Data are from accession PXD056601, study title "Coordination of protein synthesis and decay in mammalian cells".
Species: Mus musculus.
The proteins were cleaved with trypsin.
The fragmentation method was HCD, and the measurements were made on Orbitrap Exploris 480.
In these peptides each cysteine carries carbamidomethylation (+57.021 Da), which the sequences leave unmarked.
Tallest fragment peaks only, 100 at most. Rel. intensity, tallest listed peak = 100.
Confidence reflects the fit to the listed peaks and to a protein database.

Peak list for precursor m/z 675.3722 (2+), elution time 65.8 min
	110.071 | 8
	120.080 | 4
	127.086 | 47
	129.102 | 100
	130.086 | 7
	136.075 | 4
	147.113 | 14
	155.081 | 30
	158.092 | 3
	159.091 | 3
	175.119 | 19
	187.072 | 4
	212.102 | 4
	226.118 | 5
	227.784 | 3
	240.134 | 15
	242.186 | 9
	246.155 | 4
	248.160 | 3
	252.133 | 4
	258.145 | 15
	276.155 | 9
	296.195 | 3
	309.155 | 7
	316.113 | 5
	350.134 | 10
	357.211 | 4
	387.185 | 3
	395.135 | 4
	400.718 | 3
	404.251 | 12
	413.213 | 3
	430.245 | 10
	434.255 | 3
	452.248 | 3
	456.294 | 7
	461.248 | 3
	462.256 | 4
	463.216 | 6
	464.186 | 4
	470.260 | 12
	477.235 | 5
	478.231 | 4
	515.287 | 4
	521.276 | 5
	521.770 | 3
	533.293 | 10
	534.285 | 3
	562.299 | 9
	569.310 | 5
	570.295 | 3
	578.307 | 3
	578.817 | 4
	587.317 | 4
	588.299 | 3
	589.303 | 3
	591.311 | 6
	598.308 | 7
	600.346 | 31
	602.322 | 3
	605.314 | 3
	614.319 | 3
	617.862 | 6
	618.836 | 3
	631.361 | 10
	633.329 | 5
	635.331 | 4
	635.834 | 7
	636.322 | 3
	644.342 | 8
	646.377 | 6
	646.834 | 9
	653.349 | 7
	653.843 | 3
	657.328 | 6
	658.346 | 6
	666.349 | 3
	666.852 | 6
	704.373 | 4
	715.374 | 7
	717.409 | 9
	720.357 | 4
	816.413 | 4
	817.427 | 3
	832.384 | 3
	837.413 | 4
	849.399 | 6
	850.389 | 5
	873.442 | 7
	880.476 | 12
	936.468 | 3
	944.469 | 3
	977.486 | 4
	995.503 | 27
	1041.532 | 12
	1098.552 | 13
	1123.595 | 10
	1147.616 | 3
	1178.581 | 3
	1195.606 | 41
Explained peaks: 147.113 is y1 | 276.155 is y2 | 404.251 is y3 | 533.293 is y4 | 646.377 is y5 | 717.409 is y6 | 880.476 is y7 | 995.503 is y8 | 1123.595 is y9 | 562.299 is y9^2 | 618.836 is y10^2 | 470.260 is b4 | 633.329 is b5 | 602.322 is b10^2 | 129.102 is y1-18 | 130.086 is y1-17 | 258.145 is y2-18 | 515.287 is y4-18 | 977.486 is y8-18 | 452.248 is b4-18 | 400.718 is b7-17^2 | 666.852 is precursor-17^2 | 350.134 is int. DYA | 357.211 is int. LKD | 387.185 is int. EKE | 463.216 is int. DYAI | 477.235 is int. YAIE | 478.231 is int. KDYA | 136.075 is imm Y
Call: (+42.01)-ALKDYAIEKEK (good, 90%)
Calculated mass: 1348.7238 Da | Intensity explained: 39% | Bond coverage: 10 of 10 | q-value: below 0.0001 | Protein match: DNA replication licensing factor MCM7 (Mcm7, Q61881) | Protein positions: 2-12 | Species: Mus musculus | Order taken from the database: none